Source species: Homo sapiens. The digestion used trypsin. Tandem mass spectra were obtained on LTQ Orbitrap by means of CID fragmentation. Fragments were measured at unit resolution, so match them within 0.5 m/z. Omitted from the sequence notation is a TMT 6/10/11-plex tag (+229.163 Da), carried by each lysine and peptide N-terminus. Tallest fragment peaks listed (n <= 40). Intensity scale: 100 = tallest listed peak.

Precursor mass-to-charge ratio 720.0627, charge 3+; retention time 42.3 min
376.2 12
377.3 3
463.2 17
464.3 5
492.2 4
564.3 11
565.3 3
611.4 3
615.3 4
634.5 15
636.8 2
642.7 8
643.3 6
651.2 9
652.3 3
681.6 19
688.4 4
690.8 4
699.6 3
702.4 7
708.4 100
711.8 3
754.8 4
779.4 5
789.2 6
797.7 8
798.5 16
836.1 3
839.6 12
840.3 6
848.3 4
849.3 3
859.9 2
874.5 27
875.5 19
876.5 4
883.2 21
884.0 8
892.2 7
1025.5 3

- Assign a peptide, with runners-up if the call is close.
  - VYPVSVPYSSAQSTSK, confident, 99%

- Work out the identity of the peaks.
  376.2 (y1), 377.3 (y1 13C), 463.2 (y2), 492.2 (b2), 564.3 (y3), 565.3 (y3 13C), 611.4 (b9++), 642.7 (y10++), 651.2 (y4), 652.3 (y4 13C), 688.4 (b4), 779.4 (y5), 839.6 (b14-H2O++), 874.5 (b6), 875.5 (b6 13C)

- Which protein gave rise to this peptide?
  TGF-beta-activated kinase 1 and MAP3K7-binding protein 1 (TAB1, Q15750), residues 387 to 402.

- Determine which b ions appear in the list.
  b2, b4, b6 and b9.

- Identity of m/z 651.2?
  m/z 651.2 corresponds to y4, i.e. the last 4 residues (STSK), charge 1+.

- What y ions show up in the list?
  y1, y2, y3, y4, y5 and y10.